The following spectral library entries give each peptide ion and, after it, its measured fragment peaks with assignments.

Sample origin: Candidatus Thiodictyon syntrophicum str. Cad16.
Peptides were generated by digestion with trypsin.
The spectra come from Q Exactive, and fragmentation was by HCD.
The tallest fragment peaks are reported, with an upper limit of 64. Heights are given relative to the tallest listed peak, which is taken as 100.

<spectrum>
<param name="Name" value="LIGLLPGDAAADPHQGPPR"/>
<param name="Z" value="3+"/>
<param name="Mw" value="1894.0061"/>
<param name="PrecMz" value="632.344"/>
<mz>120.081 136.076 143.082 155.082 170.117 171.113 175.119 199.180 201.086 227.175 235.119 239.175 242.150 258.108 270.108 276.166 284.197 341.145 346.186 352.260 369.224 369.286 379.220 385.706 394.712 397.280 402.245 412.182 426.246 482.369 483.218 502.263 517.274 518.266 525.268 546.775 554.305 558.782 580.235 598.247 611.327 620.308 630.357 669.843 684.815 693.332 693.833 734.364 749.876 750.376 769.888 770.388 788.416 798.393 835.450 854.938 906.489 960.418 974.479 1021.513 1045.515 1386.666 1433.786 1548.870</mz>
<intensity>11 3 3 4 5 17 6 40 3 16 12 11 5 9 26 10 54 18 5 5 5 22 17 3 23 19 3 9 16 3 4 3 4 4 3 5 15 4 3 43 4 33 4 13 4 34 35 12 4 5 3 5 100 23 6 12 4 4 13 10 10 3 3 3</intensity>
<ion>"" "" "" "internal-PG" "" "internal-IG" "y1" "a2" "" "b2" "internal-PH" "" "" "internal-DAA" "internal-PGD" "" "b3" "internal-PGDA" "y6++" "" "y3" "a4" "" "" "y7++" "b4" "" "internal-PGDAA" "y4" "" "internal-PGDAAA" "" "" "" "" "" "y5" "y11++" "" "" "" "" "" "" "y14-NH3++" "y14++" "y14++ iso1" "" "y15++" "y15++ iso1" "" "" "y7" "" "" "" "" "" "y9" "" "y10" "" "" ""</ion>
</spectrum>
Confidence: high, 99%